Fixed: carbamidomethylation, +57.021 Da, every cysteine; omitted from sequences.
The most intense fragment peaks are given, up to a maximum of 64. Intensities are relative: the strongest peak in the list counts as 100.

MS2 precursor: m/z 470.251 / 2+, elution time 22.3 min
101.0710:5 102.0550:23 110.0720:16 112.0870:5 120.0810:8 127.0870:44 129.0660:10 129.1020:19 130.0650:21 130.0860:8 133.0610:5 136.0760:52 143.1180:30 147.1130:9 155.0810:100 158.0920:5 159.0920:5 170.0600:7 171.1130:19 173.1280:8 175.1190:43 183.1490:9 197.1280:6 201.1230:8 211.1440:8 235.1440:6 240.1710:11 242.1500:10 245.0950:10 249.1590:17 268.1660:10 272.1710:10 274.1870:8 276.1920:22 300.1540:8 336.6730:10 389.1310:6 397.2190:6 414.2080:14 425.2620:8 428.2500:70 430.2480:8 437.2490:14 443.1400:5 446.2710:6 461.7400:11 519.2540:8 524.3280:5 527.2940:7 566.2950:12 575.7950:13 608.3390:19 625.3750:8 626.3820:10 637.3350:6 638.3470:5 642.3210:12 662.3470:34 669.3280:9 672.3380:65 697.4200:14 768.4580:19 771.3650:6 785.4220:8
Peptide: GPLPM(ox)PPSK (confidence 95%)
Formula: C42H70N10O12S
Backbone bonds with an ion: 4 of 8
Protein match: Beta-carbonic anhydrase 1 (mtcA1, P9WPJ7)
Species: Mycobacterium tuberculosis
Stretches of unproven order: G1-P2, P4-M5, P6-S8
Peaks accounted for: [(127.0870, "a2"), (129.1020, "y1-H2O"), (130.0860, "y1-NH3"), (147.1130, "y1"), (155.0810, "b2"), (240.1710, "a3"), (268.1660, "b3"), (336.6730, "y6++"), (428.2500, "y4"), (461.7400, "parent-NH3++"), (608.3390, "y6-CH4SO"), (672.3380, "y6"), (785.4220, "y7")]
Further peaks fit a co-eluting peptide: GLAATVIHR (2+), giving b2 171.1130, y1 175.1190, b3 242.1500, y3 425.2620, y4 524.3280, y5 625.3750, b7 626.3820

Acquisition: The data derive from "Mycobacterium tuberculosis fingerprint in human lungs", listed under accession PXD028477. Species in the dataset: Homo sapiens and Mycobacterium tuberculosis H37Rv. Conditions of this sample: material: exhaled breath condensate; extract: total protein, trypsin digest. Digestion was done with trypsin. MS used: Q Exactive HF-X.